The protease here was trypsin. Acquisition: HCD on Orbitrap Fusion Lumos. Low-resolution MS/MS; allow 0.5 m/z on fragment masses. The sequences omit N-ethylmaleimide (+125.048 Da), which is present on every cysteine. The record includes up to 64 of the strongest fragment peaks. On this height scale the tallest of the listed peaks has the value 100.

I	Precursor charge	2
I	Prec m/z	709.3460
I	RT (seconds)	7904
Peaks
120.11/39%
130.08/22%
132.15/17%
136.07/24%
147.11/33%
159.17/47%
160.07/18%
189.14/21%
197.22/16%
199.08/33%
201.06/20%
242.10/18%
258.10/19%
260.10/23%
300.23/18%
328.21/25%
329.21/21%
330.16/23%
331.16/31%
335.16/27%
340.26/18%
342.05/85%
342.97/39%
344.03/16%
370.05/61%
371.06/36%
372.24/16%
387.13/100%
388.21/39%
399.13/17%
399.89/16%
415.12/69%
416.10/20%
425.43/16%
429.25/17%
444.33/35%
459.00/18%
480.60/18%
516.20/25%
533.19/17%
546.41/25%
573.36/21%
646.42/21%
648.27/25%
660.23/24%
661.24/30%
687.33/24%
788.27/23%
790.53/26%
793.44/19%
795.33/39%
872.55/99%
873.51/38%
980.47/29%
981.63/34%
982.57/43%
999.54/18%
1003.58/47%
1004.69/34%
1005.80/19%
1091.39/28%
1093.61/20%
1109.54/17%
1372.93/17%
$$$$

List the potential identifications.
CWMDALELALK 99%

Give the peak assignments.
387.13 = a2; 872.55 = y8; 415.12 = b2; 1003.58 = y9; 159.17 = Imm-W; 873.51 = y8 isotope; 444.33 = y4; 1004.69 = y9 isotope; 147.11 = y1; 331.16 = y3; 661.24 = b4; 260.10 = y2; 130.08 = y1-17; 573.36 = y5; 416.10 = b2 isotope; 201.06 = a1; 242.10 = y2-18